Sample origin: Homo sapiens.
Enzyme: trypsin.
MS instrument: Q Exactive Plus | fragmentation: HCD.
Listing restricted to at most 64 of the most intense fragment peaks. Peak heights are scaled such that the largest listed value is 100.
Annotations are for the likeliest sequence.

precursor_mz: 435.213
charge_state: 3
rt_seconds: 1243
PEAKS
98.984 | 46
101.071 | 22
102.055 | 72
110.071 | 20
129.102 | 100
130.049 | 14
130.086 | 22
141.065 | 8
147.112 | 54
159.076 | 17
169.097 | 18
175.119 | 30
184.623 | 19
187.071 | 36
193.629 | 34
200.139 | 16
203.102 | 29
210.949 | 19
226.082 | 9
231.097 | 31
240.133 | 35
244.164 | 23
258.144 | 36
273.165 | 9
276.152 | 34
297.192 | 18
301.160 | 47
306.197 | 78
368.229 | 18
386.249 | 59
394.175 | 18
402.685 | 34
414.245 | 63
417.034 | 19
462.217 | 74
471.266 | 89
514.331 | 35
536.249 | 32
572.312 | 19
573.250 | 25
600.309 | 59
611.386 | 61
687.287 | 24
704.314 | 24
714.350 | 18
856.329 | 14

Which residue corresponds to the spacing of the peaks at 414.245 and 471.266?
The gap amounts to 57.021; the matching residue is glycine (G) at residue mass 57.021.

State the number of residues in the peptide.
12 residues in total.

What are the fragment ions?
| m/z | ion |
|---|---|
| 147.112 | y1 |
| 276.152 | y2 |
| 203.102 | y3^2+ |
| 462.217 | y4 |
| 704.314 | y6 |
| 301.160 | b3 |
| 414.245 | b4 |
| 471.266 | b5 |
| 600.309 | b6 |
| 714.350 | b7 |
| 129.102 | y1-H2O |
| 130.086 | y1-NH3 |
| 258.144 | y2-H2O |
| 573.250 | y5-NH3 |
| 687.287 | y6-NH3 |
| 273.165 | a3 |
| 386.249 | a4 |
| 572.312 | a6 |
| 101.071 | immonium Q |
| 102.055 | immonium E |

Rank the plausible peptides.
RGSIGENQGEEK (very strong, 99%)

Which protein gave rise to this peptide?
Isoform 2 of Caldesmon (CALD1, Q05682-2), residues 200 to 211 (other genes whose proteins hold it: 1).

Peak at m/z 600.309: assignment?
m/z 600.309, ion b6, the first 6 residues (RGSIGE), charge 1+.

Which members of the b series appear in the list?
b3, b4, b5, b6 and b7.

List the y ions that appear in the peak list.
y1, y2, y3, y4 and y6.